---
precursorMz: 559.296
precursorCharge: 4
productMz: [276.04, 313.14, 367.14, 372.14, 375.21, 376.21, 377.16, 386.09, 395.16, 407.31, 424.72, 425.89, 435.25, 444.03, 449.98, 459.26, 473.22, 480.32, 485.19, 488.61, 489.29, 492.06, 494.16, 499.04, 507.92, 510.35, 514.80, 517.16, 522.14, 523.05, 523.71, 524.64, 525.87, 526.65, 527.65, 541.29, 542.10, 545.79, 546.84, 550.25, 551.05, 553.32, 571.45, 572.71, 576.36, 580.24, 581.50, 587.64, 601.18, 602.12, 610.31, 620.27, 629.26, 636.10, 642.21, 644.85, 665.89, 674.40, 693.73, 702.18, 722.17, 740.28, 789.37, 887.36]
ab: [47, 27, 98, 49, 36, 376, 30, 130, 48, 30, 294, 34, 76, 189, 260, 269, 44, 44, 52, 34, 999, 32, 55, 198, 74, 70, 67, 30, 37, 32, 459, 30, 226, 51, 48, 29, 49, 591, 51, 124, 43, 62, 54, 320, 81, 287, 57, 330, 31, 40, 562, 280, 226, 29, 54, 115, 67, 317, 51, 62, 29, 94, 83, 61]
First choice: [TMT6plex]-NAS[Phospho]ASFQELEDK[TMT6plex]K[TMT6plex]
How sure: likely
Other candidates: [TMT6plex]-NASAS[Phospho]FQELEDK[TMT6plex]K[TMT6plex] (long shot)
From protein: DnaJ homolog subfamily C member 2 (DNAJC2, Q99543); Location: 45-57; Protein's organism: Homo sapiens; Neutral mass: 2233.155 Da
Annotation (top candidate): 376.21 = y1; 424.72 = y3(2+); 489.29 = y4(2+); 610.31 = y6(2+); 674.40 = y7(2+); 449.98 = y7(3+); 740.28 = b5; 887.36 = b6; 572.71 = b8(2+); 629.26 = b9(2+); 789.37 = b6-98; 459.26 = b7-98(2+); 523.71 = b8-98(2+); 580.24 = b9-98(2+); 620.27 = b9-18(2+); 644.85 = b10-98(2+); 444.03 = b6(2+) or y7-18(3+); 499.04 = y8(3+) or b7-18(2+); 545.79 = y5(2+) or y10-18(3+); 377.16 = y1 iso1

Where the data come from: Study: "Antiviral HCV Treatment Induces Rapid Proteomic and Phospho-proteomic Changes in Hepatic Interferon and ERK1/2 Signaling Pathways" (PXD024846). Organism(s): Homo sapiens. Conditions of this sample: material: liver biopsy; clinical group: chronic hepatitis C virus infection; treatment: before and after direct-acting antiviral therapy mixed in TMT plex. Mass spectrometer: Orbitrap Fusion. The fragment scans are low resolution (about ±0.5 m/z).